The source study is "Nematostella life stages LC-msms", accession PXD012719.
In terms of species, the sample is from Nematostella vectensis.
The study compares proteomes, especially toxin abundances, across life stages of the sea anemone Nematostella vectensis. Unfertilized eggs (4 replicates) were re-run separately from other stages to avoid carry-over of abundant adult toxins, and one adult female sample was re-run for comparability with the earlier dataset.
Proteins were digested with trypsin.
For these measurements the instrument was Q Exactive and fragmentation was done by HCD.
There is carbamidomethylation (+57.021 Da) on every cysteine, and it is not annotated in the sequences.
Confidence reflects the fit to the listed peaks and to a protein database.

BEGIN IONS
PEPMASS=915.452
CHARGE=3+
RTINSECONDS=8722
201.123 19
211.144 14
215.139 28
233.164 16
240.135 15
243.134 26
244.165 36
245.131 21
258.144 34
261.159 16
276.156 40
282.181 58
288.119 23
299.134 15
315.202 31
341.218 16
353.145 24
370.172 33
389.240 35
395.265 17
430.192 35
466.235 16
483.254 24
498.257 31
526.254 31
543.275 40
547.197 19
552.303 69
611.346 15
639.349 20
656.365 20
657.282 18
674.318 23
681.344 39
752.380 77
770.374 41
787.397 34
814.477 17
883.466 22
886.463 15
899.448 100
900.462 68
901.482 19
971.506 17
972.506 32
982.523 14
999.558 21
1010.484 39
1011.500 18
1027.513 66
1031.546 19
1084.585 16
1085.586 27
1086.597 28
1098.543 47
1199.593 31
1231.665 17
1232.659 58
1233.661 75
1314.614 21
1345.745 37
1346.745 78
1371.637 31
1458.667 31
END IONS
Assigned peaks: y2 = 276.156; y3 = 389.240; y4 = 552.303; y5 = 681.344; y6 = 752.380; y7 = 899.448; y8 = 1027.513; y9 = 1098.543; y10 = 1199.593; y11 = 1314.614; y12 = 1371.637; y13 = 1458.667; b2 = 201.123; b4 = 430.192; b5 = 543.275; b6 = 656.365; b7 = 787.397; b9 = 999.558; y2-H2O = 258.144; y8-NH3 = 1010.484; b5-NH3 = 526.254; b7-NH3 = 770.374; b8-NH3 = 883.466; b9-NH3 = 982.523; internal IE-CO = 215.139; internal IE = 243.134; internal LM = 245.131; internal TGE = 288.119; internal NLL = 341.218
Suggested sequence: LSDNLLMLVTGESGDTAQFAEYIEK
Estimated confidence: near certain, 99%
Modified residues: none
Formula: C120H190N28O43S
Protein: Proteasome subunit beta (NEMVEDRAFT_v1g193516, A7STW4)
Observed mass: 2743.334 Da
Another precursor seems to contribute: NSPAIIFIDEIDAIAPK/2 at m/z 914.00, with y2 = 244.165; b3 = 299.134; y3 = 315.202; b4 = 370.172; b5 = 483.254; y9 = 971.506; y10 = 1084.585